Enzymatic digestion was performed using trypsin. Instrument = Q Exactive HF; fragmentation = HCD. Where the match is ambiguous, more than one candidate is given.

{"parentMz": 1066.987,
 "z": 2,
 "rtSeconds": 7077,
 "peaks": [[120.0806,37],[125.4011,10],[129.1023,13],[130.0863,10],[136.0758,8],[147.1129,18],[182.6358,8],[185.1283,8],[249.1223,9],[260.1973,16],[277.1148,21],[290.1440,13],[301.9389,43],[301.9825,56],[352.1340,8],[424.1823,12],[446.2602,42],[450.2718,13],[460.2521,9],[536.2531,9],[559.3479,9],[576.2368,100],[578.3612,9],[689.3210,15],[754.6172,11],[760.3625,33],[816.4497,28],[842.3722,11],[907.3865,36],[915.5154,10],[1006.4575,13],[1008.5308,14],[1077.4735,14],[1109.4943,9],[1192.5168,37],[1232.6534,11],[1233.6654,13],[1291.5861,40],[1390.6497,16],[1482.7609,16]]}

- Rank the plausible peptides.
  EFFATM(ox)VVDAVM(ox)AIGNDDR
Confidence: 99%

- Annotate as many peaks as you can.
  y2: 290.1440
y5: 576.2368
y6: 689.3210
y7: 760.3625
y8: 907.3865
y9: 1006.4575
y10: 1077.4735
y11: 1192.5168
y12: 1291.5861
y13: 1390.6497
b2: 277.1148
b3: 424.1823
b7: 842.3722
b10-H2O: 1109.4943
a2: 249.1223
internal-AI: 185.1283
imm(F): 120.0806

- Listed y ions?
  y2, y5, y6, y7, y8, y9, y10, y11, y12 and y13.

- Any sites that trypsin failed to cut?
  The peptide contains none.